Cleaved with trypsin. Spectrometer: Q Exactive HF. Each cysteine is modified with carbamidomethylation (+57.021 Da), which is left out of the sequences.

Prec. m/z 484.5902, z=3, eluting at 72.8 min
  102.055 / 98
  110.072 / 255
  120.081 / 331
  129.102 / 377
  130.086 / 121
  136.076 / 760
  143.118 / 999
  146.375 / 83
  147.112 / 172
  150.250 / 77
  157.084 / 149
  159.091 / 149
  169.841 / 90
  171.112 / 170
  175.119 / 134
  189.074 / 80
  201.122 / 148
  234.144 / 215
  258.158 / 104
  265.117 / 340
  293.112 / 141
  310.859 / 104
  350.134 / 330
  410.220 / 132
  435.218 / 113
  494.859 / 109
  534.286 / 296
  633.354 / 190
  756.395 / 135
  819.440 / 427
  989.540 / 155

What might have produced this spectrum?
- GIYEGIWVGKDSK (firm, 99%)

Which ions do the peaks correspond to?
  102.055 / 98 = imm(E)
  110.072 / 255 = n/a
  120.081 / 331 = n/a
  129.102 / 377 = y1-H2O
  130.086 / 121 = y1-NH3
  136.076 / 760 = imm(Y)
  143.118 / 999 = a2
  146.375 / 83 = n/a
  147.112 / 172 = y1
  150.250 / 77 = n/a
  157.084 / 149 = n/a
  159.091 / 149 = imm(W)
  169.841 / 90 = n/a
  171.112 / 170 = b2
  175.119 / 134 = n/a
  189.074 / 80 = n/a
  201.122 / 148 = n/a
  234.144 / 215 = y2
  258.158 / 104 = n/a
  265.117 / 340 = YE-CO internal
  293.112 / 141 = YE internal
  310.859 / 104 = n/a
  350.134 / 330 = YEG internal
  410.220 / 132 = y7 2+
  435.218 / 113 = n/a
  494.859 / 109 = n/a
  534.286 / 296 = y5
  633.354 / 190 = y6
  756.395 / 135 = n/a
  819.440 / 427 = y7
  989.540 / 155 = y9